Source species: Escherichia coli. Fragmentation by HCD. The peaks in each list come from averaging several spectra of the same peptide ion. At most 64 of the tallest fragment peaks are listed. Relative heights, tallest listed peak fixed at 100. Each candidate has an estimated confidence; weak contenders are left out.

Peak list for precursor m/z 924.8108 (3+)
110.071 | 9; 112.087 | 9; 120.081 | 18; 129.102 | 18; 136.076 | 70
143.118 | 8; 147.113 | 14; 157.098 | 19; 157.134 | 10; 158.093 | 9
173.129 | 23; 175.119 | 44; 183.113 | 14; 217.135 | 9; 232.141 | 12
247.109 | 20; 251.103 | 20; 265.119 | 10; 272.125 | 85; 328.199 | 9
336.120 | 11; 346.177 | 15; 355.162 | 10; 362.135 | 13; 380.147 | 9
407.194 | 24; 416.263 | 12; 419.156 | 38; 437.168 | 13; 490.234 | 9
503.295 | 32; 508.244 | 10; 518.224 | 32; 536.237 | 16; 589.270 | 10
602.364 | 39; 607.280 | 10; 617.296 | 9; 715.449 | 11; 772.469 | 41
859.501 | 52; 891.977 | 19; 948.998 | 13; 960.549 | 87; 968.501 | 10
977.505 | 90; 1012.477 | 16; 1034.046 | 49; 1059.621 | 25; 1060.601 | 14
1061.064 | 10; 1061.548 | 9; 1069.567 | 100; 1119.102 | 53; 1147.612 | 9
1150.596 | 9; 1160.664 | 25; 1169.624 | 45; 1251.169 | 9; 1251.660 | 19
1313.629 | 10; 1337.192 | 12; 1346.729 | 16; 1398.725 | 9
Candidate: VGDYTVAIGNPFGLGETVTSGIVSALGR with a sodium ion in place of a proton (+21.982 Da); the site is not settled, probability 99%
Source protein: Periplasmic serine endoprotease DegP (degP, P0C0V0) | Protein positions: 186-213
Peak labels: 1069.567: y22²⁺, 977.505: y20²⁺, 960.549: y10, 272.125: b3, 136.076: imm(Y), 1119.102: y23²⁺, 859.501: y9, 1034.046: y21²⁺, 1169.624: y24²⁺, 175.119: y1, 772.469: y8, 602.364: y6, 518.224: b5-H2O, 503.295: y5, 1160.664: y12, 1059.621: y11, 247.109: int. YT-H2O, 891.977: y18²⁺, 157.098: b2, 120.081: imm(F), 129.102: a2, 536.237: b5, 948.998: y19²⁺, 362.135: int. DYT-H2O, 437.168: int. GDYT, 232.141: y2, 1337.192: y27²⁺, 416.263: y4, 715.449: y7, 336.120: int. GDY, 265.119: int. YT, 508.244: a5, 968.501: y20-H2O²⁺, 328.199: y3-NH3, 112.087: imm(R-NH3), 158.093: y1-NH3, 617.296: b6-H2O, 380.147: int. DYT